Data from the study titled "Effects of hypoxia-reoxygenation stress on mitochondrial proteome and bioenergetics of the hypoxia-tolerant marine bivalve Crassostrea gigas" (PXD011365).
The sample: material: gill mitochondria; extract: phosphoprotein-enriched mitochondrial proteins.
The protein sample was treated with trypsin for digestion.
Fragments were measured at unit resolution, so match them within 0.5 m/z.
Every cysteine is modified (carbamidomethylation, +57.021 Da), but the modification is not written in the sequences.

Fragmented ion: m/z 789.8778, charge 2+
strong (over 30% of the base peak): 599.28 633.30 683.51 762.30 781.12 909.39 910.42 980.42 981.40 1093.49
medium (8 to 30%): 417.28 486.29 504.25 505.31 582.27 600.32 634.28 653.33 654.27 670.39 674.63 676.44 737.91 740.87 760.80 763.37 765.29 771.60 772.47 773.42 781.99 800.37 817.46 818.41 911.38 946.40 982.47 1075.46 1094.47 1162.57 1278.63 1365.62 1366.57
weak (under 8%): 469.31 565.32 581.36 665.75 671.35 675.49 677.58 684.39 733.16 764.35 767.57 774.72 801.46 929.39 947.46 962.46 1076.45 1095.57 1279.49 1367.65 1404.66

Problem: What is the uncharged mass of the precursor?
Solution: Take the m/z, subtract 1.00728, multiply what remains by 2, and you get 1577.741 Da.

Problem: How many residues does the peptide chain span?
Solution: The peptide is 14 residues long.

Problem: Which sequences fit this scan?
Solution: NVSGQIAFEESNQR 99%

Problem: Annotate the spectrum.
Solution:
m/z 417.28: y3
m/z 469.31: b5-NH3
m/z 486.29: b5
m/z 504.25: y4
m/z 505.31: y4 M+1
m/z 581.36: b6-H2O
m/z 582.27: b6-NH3
m/z 599.28: b6
m/z 600.32: b6 M+1
m/z 633.30: y5
m/z 634.28: y5 M+1
m/z 653.33: b7-NH3
m/z 654.27: b7-NH3 M+1
m/z 670.39: b7
m/z 671.35: b7 M+1
m/z 683.51: y12++
m/z 762.30: y6
m/z 763.37: y6 M+1
m/z 781.12: precursor-H2O++
m/z 800.37: b8-NH3
m/z 801.46: b8-NH3 M+1
m/z 817.46: b8
m/z 818.41: b8 M+1
m/z 909.39: y7
m/z 910.42: y7 M+1
m/z 929.39: b9-NH3
m/z 946.40: b9
m/z 947.46: b9 M+1
m/z 962.46: y8-H2O
m/z 980.42: y8
m/z 981.40: y8 M+1
m/z 1075.46: b10
m/z 1093.49: y9
m/z 1094.47: y9 M+1
m/z 1162.57: b11
m/z 1278.63: y11
m/z 1279.49: y11 M+1
m/z 1365.62: y12
m/z 1366.57: y12 M+1
m/z 1404.66: b13